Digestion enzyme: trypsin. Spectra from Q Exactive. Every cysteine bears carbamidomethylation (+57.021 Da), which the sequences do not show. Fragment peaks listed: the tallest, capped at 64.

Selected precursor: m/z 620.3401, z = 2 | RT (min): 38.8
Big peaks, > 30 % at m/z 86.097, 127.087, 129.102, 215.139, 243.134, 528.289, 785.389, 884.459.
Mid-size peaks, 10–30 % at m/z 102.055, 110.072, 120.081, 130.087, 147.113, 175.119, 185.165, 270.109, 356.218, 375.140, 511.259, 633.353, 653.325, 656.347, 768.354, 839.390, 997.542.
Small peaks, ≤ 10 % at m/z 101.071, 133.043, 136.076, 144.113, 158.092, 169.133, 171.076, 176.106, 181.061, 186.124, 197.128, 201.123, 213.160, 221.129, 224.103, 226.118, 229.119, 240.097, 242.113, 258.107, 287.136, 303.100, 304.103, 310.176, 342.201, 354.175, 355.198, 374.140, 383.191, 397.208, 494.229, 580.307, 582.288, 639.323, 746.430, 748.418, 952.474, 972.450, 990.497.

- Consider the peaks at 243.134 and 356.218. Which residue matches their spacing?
  Between the peaks lies a gap of 113.084, matching leucine or isoleucine (L/I), for which the residue mass is 113.084.

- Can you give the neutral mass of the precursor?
  The neutral mass is 1238.666 Da, from (m/z − 1.00728) × 2.

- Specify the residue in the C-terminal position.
  Arginine (R)

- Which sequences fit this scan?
  LEIVEQPQQR (0.99)

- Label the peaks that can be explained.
  86.097 [imm L/I], 101.071 [imm Q], 102.055 [imm E], 158.092 [y1-NH3], 175.119 [y1], 185.165 [internal IV-CO], 201.123 [internal VE-CO], 213.160 [internal IV], 215.139 [a2], 226.118 [internal QP], 229.119 [internal VE], 240.097 [internal EQ-H2O], 243.134 [b2], 258.107 [internal EQ], 342.201 [internal EIV], 354.175 [internal QPQ], 356.218 [b3], 511.259 [y4-NH3], 528.289 [y4], 639.323 [y5-NH3], 656.347 [y5], 785.389 [y6], 884.459 [y7], 997.542 [y8]

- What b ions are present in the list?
  b2 and b3.